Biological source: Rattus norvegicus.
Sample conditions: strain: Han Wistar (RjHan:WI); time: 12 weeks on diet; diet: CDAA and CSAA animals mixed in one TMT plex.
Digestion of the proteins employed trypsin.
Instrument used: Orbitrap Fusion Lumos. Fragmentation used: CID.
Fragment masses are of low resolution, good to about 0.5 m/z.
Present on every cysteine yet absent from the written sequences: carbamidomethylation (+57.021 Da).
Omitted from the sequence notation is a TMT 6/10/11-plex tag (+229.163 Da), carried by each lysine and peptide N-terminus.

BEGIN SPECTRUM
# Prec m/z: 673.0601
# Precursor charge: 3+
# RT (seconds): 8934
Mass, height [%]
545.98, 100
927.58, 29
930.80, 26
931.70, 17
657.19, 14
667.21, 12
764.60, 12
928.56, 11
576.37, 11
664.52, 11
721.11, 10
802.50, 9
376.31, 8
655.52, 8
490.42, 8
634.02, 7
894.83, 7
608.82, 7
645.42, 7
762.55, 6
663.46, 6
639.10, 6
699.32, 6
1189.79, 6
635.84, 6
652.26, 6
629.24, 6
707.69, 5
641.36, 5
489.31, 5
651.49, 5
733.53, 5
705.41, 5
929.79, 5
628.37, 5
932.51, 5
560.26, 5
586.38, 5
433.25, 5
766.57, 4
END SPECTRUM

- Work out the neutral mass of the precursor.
  Using (m/z − 1.00728) × 3, the mass is 2016.158 Da.

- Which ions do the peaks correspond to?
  [(376.31, "y1 +K"), (489.31, "y2 +L"), (576.37, "y3 +S"), (705.41, "y4 +E"), (545.98, "y8++"), (639.10, "y10++ +AD"), (628.37, "b4"), (927.58, "b7 +LAD"), (657.19, "b11++"), (721.11, "b12++ +E"), (802.50, "y13++ or y5-H2O"), (667.21, "precursor-H2O+++"), (928.56, "b7 isotope")]

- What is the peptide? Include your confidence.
  ALLTLADGGRDESLK, probability 99%

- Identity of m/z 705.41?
  m/z 705.41: y4, the last 4 residues (ESLK), charge 1+.

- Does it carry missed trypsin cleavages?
  The sequence shows 1: after R10.

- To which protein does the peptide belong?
  Annexin A3 (Anxa3, P14669), residues 156 to 170.

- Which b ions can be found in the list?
  b4, b7, b11 and b12.